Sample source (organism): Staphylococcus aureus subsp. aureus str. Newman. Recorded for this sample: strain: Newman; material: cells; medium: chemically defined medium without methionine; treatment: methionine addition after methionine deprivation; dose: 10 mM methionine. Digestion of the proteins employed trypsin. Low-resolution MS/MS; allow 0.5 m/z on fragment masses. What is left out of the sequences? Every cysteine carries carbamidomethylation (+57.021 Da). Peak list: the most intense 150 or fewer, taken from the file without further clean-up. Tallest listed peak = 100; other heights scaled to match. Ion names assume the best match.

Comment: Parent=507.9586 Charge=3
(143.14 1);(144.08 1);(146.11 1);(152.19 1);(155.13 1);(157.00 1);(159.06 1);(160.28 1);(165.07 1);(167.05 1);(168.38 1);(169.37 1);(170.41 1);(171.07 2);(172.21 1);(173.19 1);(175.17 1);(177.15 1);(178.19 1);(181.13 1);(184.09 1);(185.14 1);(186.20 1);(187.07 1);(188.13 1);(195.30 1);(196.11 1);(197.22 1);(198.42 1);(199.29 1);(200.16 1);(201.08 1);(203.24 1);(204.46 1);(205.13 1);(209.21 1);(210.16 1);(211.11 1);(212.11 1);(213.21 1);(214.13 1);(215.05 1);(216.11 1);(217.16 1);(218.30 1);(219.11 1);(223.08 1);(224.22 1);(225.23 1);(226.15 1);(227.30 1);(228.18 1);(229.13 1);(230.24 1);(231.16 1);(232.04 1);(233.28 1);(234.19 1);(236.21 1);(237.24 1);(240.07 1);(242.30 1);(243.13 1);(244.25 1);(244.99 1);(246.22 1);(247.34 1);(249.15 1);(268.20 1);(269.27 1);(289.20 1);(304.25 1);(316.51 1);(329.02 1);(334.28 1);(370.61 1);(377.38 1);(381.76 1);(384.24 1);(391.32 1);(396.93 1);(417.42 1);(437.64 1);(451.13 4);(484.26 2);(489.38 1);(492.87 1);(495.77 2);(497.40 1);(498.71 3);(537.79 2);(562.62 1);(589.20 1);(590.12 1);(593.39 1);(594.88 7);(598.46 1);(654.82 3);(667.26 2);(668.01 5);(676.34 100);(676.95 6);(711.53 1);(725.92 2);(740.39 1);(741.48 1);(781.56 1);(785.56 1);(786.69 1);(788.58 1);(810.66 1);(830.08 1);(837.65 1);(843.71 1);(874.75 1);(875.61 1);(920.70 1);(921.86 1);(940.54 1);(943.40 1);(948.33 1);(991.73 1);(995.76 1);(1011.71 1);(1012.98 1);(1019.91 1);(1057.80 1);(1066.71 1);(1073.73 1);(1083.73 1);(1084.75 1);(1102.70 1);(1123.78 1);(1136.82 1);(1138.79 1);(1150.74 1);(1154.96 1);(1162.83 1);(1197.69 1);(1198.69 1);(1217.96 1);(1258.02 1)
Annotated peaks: 537.79 (y9^2); 594.88 (y10^2 +N); 676.34 (y11^2 +Y); 725.92 (y12^2 +V); 171.07 (b2 +AV); 667.26 (y11-H2O^2)
Proposed sequence: AVYNSILNK(+8.01)LENK(+8.01)
How sure: 0.90
Other possibilities: none in contention
Modified residues: a heavy SILAC label on K9 and a heavy SILAC label on K13
Chemical formula: C55[13C]12H112N14[15N]4O21
Explained intensity: 71%
Neutral mass: 1520.854 Da